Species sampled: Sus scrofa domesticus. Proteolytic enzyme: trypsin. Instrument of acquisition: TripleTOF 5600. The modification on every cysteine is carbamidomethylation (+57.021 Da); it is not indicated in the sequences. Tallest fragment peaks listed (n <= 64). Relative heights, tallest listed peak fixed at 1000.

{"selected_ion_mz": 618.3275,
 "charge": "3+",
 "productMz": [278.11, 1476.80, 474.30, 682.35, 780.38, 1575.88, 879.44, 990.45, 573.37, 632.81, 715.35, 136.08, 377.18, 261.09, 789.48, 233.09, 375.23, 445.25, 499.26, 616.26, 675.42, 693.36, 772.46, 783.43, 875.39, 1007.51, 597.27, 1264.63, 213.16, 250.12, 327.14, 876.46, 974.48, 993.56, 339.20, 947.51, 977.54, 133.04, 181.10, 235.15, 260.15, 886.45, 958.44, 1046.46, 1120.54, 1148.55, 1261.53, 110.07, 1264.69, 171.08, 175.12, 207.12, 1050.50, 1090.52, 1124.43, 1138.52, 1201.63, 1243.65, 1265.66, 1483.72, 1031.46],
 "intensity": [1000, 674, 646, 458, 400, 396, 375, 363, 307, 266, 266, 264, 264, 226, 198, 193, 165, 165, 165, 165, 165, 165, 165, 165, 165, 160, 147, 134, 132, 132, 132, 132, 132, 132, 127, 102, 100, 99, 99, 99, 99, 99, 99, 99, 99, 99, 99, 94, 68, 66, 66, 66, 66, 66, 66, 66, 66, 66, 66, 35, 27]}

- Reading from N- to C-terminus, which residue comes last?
  Lysine (K)

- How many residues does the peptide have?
  Residues: 17.

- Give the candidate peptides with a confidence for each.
  YNVLVGSLQVSGHQHSK - 99%

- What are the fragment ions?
  - 110.07: Imm-H
- 136.08: Imm-Y
- 213.16: internal VL
- 250.12: a2
- 261.09: b2-NH3
- 278.11: b2
- 377.18: b3
- 499.26: y4
- 632.81: y12(2+)
- 682.35: y13(2+)
- 780.38: y7
- 879.44: y8
- 1007.51: y9
- 1264.63: y12
- 1476.80: y14
- 1575.88: y15

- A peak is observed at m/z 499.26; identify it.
  m/z 499.26 is y4: the last 4 residues (QHSK), charge 1+.

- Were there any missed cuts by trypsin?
  No site was missed.

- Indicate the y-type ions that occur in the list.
  y4, y7, y8, y9, y12, y13, y14 and y15.

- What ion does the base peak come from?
  Ion: b2. m/z: 278.11. Corresponds to the first 2 residues (YN), charge 1+.